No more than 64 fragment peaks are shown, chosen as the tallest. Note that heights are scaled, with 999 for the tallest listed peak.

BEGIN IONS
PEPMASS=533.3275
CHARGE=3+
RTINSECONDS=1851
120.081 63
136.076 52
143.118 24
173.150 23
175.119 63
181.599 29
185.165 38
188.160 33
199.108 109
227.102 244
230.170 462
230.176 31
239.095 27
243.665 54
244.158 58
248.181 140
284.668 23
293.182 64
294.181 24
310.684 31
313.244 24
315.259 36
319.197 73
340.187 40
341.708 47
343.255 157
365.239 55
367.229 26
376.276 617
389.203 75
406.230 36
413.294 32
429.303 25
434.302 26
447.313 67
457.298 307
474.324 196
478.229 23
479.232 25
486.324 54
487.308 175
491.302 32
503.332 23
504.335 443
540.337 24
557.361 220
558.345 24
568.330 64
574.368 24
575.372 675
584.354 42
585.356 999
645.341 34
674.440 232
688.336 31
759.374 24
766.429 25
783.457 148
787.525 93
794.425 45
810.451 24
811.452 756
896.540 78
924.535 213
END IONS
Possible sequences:
1. (tmt)-LNQPELVAQK(tmt) 99%
Share of listed intensity explained: 79%; Bond coverage: 8 of 9; Source protein: GA binding protein transcription factor subunit alpha (Gabpa, D4ACQ9); Protein positions: 352-361; Species: Rattus norvegicus; Observed mass: 1596.961 Da; Order taken from the database: P4-E5
What each peak is: 585.356 b3 | 811.452 b5 | 575.372 y3 | 376.276 y1 | 230.170 whole tag | 504.335 y2 | 457.298 b2 | 227.102 PE internal | 674.440 y4 | 557.361 a3 | 924.535 b6 | 487.308 y2-NH3 | 343.255 b1 | 783.457 a5 | 199.108 PE-CO internal | 787.525 y5 | 896.540 a6 | 568.330 b3-NH3 | 244.158 y2-NH3 2+ | 486.324 y2-H2O | 794.425 b5-NH3 | 340.187 PEL internal | 315.259 a1 | 429.303 a2 | 558.345 y3-NH3

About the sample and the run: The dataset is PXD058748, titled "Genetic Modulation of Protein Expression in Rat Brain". The sample under study is from Rattus norvegicus. Sample details: material: whole brain. The proteins had been digested by trypsin. MS instrument: Orbitrap Fusion | fragmentation: HCD.